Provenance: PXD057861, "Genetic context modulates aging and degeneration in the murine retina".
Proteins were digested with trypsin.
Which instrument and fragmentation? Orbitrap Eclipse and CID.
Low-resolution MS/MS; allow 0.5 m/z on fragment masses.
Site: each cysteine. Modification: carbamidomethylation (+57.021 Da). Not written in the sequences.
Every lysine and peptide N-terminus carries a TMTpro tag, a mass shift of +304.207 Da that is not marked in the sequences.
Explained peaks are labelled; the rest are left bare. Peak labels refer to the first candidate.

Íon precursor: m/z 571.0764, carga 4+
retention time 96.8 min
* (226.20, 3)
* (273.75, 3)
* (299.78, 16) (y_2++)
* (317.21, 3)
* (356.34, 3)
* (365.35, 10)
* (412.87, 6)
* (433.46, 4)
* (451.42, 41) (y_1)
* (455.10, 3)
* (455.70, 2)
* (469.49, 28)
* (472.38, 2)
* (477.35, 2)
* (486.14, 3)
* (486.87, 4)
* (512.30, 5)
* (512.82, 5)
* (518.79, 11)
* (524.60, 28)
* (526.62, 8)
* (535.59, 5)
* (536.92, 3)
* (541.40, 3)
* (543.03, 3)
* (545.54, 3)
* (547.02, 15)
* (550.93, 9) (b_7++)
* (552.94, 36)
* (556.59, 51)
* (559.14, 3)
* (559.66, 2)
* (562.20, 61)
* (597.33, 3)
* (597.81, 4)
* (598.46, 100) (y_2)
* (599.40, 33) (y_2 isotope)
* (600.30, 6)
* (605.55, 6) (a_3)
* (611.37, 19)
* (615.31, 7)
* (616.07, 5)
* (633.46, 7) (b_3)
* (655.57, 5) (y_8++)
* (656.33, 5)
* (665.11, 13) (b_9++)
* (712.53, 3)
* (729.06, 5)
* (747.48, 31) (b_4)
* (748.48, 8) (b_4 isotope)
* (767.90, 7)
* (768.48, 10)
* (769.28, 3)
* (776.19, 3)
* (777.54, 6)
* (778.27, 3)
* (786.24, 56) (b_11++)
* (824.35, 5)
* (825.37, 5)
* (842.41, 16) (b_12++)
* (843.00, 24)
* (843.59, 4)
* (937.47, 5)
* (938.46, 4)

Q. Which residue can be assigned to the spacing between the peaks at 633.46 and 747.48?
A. The residue mass of asparagine (N) is 114.04, which matches the gap of 114.02.

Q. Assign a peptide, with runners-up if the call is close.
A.
1. QLSNPQQEVQNIFK, near certain, 99%

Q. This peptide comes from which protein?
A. AP-2 complex subunit alpha-2 (Ap2a2, P17427), residues 842 to 855.